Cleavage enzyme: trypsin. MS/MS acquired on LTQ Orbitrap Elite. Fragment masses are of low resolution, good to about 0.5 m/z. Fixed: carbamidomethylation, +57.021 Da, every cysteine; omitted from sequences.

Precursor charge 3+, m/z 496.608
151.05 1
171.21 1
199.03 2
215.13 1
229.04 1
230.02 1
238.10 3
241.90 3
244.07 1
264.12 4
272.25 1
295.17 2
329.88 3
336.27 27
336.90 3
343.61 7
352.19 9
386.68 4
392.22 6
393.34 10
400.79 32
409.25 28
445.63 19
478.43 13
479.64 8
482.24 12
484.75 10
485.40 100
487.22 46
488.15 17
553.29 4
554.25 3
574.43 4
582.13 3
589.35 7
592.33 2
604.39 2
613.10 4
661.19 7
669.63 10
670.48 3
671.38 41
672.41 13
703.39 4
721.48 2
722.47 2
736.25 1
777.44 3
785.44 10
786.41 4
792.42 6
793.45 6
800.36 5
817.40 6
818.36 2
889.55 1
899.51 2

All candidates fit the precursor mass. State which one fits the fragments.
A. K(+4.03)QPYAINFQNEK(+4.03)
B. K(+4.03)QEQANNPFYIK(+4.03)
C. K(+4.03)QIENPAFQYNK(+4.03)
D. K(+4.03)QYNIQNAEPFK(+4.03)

Which one? B, K(+4.03)QEQANNPFYIK(+4.03). Matched b and y ions per candidate: 6 for A, 17 for B, 7 for C and 2 for D.

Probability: 99%
Labelled peaks:
* 264.12 = y2
* 574.43 = y4
* 671.38 = y5
* 336.27 = y5^2+
* 785.44 = y6
* 393.34 = y6^2+
* 899.51 = y7
* 485.40 = y8^2+
* 589.35 = b5
* 295.17 = b5^2+
* 703.39 = b6
* 352.19 = b6^2+
* 817.40 = b7
* 409.25 = b7^2+ or y3-18
* 669.63 = b11^2+ or y11-18^2+
* 672.41 = y5 isotope
* 786.41 = y6 isotope
* 818.36 = b7 isotope